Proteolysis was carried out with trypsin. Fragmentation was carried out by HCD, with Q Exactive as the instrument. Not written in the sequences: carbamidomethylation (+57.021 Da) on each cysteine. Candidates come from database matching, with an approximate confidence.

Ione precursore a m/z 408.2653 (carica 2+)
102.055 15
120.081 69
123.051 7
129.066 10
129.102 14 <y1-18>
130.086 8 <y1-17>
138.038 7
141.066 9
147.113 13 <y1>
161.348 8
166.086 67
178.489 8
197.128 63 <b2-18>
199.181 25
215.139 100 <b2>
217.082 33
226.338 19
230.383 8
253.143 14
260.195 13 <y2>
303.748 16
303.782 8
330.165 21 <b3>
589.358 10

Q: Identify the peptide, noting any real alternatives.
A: TLDIILK
Match probability: 95%

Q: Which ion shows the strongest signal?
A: m/z 215.139 is labelled b2, which refers to the first 2 residues (TL), charge 1+.